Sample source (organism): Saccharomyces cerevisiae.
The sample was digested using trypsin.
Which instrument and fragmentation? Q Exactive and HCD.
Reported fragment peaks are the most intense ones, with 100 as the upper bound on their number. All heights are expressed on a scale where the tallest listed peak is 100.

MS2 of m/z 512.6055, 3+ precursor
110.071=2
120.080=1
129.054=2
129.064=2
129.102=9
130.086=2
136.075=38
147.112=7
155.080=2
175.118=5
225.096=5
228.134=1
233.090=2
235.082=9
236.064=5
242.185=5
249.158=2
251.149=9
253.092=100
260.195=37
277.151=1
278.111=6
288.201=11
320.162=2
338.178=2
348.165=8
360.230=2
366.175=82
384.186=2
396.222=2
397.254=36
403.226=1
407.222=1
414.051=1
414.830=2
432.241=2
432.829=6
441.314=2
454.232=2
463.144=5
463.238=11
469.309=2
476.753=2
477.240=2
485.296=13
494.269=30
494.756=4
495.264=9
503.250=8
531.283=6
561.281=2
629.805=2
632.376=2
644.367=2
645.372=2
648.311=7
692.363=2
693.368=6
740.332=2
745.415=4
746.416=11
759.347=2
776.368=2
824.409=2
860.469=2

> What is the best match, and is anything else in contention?
KLNIYQQSEGDLK
Match confidence: 0.99

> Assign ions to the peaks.
- 136.08: Imm-Y
- 260.20: y2
- 129.10: y1-H2O
- 648.31: y6
- 147.11: y1
- 242.19: b2
- 469.31: b4
- 130.09: y1-NH3
- 759.35: y7-NH3
- 432.24: y4
- 776.37: y7
- 561.28: y5
- 629.81: b11-H2O^2
- 441.31: a4
- 632.38: b5

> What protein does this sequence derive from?
Nucleolar protein 16 (NOP16, P40007), residues 204 to 216.

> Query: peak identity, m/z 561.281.
The m/z 561.281 peak is y5, meaning the last 5 residues (EGDLK), charge 1+.

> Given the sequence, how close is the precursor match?
The calculated value is m/z 512.6070, and the resulting error is -2.9 ppm.

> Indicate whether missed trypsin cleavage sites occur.
The count is 1, after K1.